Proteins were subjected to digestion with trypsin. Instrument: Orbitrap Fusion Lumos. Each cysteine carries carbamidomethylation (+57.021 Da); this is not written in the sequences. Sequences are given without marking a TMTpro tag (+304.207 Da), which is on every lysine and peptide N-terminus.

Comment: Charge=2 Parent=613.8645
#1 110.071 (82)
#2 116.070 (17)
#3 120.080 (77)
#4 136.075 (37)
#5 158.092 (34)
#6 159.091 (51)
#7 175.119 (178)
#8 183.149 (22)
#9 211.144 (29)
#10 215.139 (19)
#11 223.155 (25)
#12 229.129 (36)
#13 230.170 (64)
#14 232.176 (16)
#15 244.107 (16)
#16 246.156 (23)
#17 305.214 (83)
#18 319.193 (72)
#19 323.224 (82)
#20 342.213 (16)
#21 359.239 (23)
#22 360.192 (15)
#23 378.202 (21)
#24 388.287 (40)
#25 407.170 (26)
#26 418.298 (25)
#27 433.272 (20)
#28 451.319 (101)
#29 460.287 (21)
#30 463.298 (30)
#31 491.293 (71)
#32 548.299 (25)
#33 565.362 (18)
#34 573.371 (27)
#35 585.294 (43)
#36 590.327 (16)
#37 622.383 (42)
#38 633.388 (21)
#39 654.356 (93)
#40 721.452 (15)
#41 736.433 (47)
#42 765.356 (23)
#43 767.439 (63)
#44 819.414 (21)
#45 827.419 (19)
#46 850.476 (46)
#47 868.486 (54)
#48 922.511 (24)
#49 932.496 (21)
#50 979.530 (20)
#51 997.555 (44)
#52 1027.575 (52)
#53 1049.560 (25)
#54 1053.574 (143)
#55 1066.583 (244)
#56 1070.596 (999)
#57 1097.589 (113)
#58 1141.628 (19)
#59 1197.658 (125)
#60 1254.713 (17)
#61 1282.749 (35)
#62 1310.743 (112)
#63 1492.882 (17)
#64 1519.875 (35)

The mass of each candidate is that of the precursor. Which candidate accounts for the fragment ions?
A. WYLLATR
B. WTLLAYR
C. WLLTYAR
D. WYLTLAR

Choose D, WYLTLAR.

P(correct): 99%
Fragment matches: imm Y (136.075); y1-NH3 (158.092); imm W (159.091); y1 (175.119); y2-NH3 (229.129); y2 (246.156); tag ion (305.214); y3-NH3 (342.213); y3 (359.239); int. YLT-H2O (360.192); int. YLT (378.202); y4 (460.287); a1 (463.298); b1 (491.293); y5 (573.371); b2 (654.356); y6 (736.433); b3 (767.439); b4-H2O (850.476); b4 (868.486)